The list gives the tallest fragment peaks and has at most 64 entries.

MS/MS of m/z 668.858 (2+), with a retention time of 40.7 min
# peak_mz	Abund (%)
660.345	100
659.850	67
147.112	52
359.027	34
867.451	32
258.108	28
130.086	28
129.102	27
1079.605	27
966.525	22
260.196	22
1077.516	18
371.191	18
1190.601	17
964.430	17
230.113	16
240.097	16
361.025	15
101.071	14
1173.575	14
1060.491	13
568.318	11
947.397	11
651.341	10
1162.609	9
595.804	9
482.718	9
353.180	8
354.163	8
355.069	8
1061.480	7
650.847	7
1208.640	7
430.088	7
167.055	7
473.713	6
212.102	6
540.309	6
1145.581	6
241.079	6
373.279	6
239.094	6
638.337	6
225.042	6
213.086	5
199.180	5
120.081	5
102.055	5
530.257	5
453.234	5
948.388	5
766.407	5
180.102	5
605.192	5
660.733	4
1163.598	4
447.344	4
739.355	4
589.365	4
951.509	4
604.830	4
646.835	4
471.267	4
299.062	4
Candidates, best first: {"QELVTQNELLK with a sodium ion in place of a proton (+21.982 Da); the site is not settled": "90%"}
Protein match: TNFAIP3-interacting protein 1 (TNIP1, Q15025); Protein positions: 453-463; Species: Homo sapiens; Measured neutral mass: 1335.701 Da
Peaks accounted for: {"660.345": "precursor-NH3++", "659.850": "precursor-H2O++", "147.112": "y1", "867.451": "y7", "258.108": "b2", "130.086": "y1-NH3", "129.102": "y1-H2O", "1079.605": "y9", "966.525": "y8", "260.196": "y2", "1077.516": "b9", "371.191": "b3", "1190.601": "b10", "964.430": "b8", "230.113": "a2", "240.097": "b2-H2O", "101.071": "a1", "1173.575": "b10-NH3", "1060.491": "b9-NH3", "947.397": "b8-NH3", "1162.609": "a10", "353.180": "b3-H2O", "354.163": "b3-NH3", "1208.640": "y10", "540.309": "y9++", "241.079": "b2-NH3", "373.279": "y3", "102.055": "imm(E)", "453.234": "b4-NH3", "766.407": "y6", "604.830": "y10++"}

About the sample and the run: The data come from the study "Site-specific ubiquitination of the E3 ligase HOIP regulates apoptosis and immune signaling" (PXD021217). Sampled organism(s): Homo sapiens. Experimental condition: strain: HEK293T; material: cells; extract: GST-linear TUBE pulldown, in-gel tryptic digest. The digest was prepared with trypsin. Recorded with HCD fragmentation (instrument: Q Exactive).